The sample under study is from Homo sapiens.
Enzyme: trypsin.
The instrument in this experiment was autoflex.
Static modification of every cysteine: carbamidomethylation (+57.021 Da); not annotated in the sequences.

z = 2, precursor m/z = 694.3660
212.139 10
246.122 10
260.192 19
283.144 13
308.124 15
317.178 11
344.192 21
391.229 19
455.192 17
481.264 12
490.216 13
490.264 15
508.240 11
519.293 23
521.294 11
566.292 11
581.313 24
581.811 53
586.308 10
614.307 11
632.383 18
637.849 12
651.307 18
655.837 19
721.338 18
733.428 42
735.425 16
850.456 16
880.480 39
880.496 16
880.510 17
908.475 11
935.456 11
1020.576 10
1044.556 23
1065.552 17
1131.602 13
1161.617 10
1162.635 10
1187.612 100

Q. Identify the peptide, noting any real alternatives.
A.
  SIGSYFTLQMLK, 0.99

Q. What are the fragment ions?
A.
308.12 internal GSY
455.19 internal GSYF
490.26 internal FTLQ
508.24 b5
519.29 y4
632.38 y5
733.43 y6
880.50 y7
1187.61 y10

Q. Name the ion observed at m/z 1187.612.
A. m/z 1187.612, ion y10, the last 10 residues (GSYFTLQMLK), charge 1+.

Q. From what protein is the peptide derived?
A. Lipid droplet-associated hydrolase (LDAH, Q9H6V9), residues 139 to 150.

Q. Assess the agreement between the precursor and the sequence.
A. The theoretical value, m/z 694.3681, yields a relative error of -3.1 ppm.

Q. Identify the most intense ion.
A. What appears at m/z 1187.612 is y10, namely the last 10 residues (GSYFTLQMLK), charge 1+.